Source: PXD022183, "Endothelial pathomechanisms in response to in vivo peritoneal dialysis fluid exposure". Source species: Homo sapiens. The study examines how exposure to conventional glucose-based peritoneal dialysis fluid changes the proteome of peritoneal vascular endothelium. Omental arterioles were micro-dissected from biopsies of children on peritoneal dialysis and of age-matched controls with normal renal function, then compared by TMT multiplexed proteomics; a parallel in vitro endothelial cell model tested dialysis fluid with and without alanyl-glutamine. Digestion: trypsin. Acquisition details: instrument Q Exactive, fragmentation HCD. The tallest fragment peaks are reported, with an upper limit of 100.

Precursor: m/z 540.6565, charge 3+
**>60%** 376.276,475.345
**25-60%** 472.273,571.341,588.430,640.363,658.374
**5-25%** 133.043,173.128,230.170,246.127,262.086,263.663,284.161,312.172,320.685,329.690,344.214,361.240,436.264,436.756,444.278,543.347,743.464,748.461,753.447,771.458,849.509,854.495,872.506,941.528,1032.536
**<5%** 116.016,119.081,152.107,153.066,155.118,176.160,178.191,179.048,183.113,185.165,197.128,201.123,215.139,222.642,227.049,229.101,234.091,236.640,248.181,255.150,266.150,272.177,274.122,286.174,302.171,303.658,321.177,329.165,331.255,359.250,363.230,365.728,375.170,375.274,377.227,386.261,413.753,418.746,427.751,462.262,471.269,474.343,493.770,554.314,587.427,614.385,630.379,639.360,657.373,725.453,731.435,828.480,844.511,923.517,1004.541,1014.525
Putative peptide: (+229.16)-NQVSLTC(+57.02)LVK(+229.16)
How sure: 0.99
Formula: C65[13C]8H128N16[15N]2O20S
Bonds covered: 9 of 9
Neutral mass: 1618.948 Da
Fragment matches: [(475.35, "y2+"), (376.28, "y1+"), (658.37, "b4+"), (472.27, "b2+"), (571.34, "b3+"), (588.43, "y3+"), (640.36, "b4-H2O+"), (748.46, "y4+"), (771.46, "b5+"), (854.50, "b6-H2O+"), (133.04, "C(cam) immonium"), (230.17, "cleaved tag"), (246.13, "int C(+57.02)L-CO"), (872.51, "b6+"), (849.51, "y5+"), (344.21, "b1+"), (543.35, "a3+"), (284.16, "int SLT-H2O"), (753.45, "b5-H2O+"), (743.46, "a5+"), (262.09, "int TC(+57.02)"), (1032.54, "b7+"), (444.28, "a2+"), (173.13, "int SL-CO"), (274.12, "int C(+57.02)L"), (1004.54, "a7+"), (630.38, "a4+"), (201.12, "int SL"), (1014.53, "b7-H2O+"), (302.17, "int SLT"), (215.14, "int LT"), (375.17, "int LTC(+57.02)"), (197.13, "int LT-H2O"), (359.25, "y1-NH3+"), (234.09, "int TC(+57.02)-CO"), (844.51, "a6+"), (731.44, "y4-NH3+"), (183.11, "int SL-H2O"), (554.31, "b3-NH3+")]